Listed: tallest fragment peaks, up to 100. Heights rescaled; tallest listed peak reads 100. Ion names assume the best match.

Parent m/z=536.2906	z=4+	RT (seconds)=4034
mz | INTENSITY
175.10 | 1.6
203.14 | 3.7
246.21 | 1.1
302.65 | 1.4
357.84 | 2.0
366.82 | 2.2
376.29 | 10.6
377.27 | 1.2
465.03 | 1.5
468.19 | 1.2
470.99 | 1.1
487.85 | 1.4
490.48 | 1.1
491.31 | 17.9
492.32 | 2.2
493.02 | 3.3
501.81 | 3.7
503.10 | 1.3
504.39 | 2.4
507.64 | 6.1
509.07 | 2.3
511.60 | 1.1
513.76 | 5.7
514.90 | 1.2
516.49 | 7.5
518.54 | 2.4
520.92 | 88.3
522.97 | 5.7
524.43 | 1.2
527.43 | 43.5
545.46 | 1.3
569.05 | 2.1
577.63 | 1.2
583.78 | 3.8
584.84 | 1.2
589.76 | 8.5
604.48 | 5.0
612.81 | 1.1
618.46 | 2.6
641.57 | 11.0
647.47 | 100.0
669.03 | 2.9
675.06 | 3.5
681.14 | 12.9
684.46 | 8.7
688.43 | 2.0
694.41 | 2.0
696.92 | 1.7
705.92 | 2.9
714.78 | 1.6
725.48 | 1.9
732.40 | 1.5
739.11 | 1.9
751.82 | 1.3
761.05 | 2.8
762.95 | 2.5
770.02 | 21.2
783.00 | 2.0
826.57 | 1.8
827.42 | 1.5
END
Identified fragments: 376.29 is y1; 491.31 is y2; 366.82 is y4++; 694.41 is y9++; 762.95 is y10++; 647.47 is y14+++; 681.14 is y15+++; 203.14 is b2; 516.49 is b9++; 641.57 is b11++; 705.92 is b12++; 770.02 is b13++; 589.76 is b15+++; 377.27 is y1 13C; 492.32 is y2 13C
First choice: TTSNTLHYIHIEQLDK[+229.1629]
Conf.: 99%
PTMs: a TMT 6/10/11-plex tag on K16; Monoisotopic mass: 2141.1320 Da; Error: +0.6 ppm; Share of listed intensity explained: 47%; Protein: E3 ubiquitin-protein ligase HUWE1 (HUWE1, Q7Z6Z7); Observed mass: 2141.133 Da; Stretches of unproven order: S3-L6, Y8-I9, H10-I11

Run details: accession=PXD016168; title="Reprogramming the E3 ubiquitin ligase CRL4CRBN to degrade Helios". Source organism: Homo sapiens. Digestion of the proteins employed trypsin. Run on Orbitrap Fusion Lumos, fragmented with CID. Fragment masses are of low resolution, good to about 0.5 m/z.